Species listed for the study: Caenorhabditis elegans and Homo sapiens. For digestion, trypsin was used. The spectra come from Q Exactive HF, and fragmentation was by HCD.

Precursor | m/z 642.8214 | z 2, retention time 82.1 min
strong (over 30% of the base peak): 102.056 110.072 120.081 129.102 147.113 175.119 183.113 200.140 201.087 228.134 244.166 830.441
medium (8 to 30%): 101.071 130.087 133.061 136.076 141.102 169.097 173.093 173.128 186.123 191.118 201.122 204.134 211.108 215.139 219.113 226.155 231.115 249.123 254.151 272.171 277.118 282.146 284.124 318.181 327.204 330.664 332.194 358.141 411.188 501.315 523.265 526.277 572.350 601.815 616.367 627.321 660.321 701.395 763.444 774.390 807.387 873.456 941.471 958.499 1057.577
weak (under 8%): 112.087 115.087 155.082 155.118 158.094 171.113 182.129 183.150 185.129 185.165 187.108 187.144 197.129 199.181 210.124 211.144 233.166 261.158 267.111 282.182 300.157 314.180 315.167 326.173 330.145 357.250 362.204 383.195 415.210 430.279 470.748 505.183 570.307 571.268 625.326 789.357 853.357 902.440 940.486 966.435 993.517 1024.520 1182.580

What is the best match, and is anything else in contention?
QVM[Oxidation]M[Oxidation]FSATLPK 99%

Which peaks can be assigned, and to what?
147.11 → y1
244.17 → y2
357.25 → y3
616.37 → y6
228.13 → b2
129.10 → y1-H2O
130.09 → y1-NH3
226.16 → y2-H2O
210.12 → b2-H2O
211.11 → b2-NH3
358.14 → b3-NH3
505.18 → b4-NH3
101.07 → a1
200.14 → a2
120.08 → imm(F)